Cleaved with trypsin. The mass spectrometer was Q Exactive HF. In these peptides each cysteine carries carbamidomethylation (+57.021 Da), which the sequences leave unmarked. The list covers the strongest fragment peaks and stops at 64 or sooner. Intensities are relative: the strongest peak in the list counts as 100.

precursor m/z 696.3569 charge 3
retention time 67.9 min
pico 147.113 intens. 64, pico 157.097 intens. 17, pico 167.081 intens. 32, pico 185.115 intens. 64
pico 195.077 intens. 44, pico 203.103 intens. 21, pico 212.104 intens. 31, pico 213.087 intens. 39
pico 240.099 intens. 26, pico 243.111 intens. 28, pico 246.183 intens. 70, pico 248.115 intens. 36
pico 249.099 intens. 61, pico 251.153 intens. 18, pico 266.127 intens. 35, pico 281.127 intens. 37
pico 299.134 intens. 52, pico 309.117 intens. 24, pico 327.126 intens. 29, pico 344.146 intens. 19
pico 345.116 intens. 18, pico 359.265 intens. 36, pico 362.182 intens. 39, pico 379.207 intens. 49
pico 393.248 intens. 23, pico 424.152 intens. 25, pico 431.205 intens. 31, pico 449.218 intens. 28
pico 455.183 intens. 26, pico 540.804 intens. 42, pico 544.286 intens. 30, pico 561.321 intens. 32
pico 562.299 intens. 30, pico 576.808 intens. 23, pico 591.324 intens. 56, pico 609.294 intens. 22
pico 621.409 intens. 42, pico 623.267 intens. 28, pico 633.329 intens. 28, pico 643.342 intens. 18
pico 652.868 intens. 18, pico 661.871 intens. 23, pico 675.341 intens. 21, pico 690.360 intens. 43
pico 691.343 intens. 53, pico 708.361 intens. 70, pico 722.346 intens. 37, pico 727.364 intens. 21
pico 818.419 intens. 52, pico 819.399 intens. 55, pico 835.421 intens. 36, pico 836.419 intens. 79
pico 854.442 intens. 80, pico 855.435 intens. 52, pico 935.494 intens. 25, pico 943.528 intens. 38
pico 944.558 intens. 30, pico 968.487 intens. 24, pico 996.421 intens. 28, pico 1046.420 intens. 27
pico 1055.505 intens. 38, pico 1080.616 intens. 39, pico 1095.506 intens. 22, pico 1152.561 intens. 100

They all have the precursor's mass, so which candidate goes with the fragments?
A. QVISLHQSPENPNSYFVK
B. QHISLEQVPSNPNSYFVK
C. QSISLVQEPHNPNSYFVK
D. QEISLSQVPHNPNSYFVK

B fits best. Tally of matched b and y ions: 6 for A, 14 for B, 7 for C and 6 for D.

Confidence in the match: 99%
Peak assignments:
  147.113 y1
  246.183 y2
  393.248 y3
  643.342 y5
  854.442 y7
  968.487 y8
  1055.505 y9
  1152.561 y10
  690.360 y12^2
  266.127 b2
  379.207 b3
  708.361 b6
  836.419 b7
  935.494 b8
  248.115 b2-H2O
  249.099 b2-NH3
  362.182 b3-NH3
  449.218 b4-NH3
  561.321 b5-H2O
  562.299 b5-NH3
  691.343 b6-NH3
  818.419 b7-H2O
  819.399 b7-NH3
  212.104 internal-NP
  299.134 internal-PSN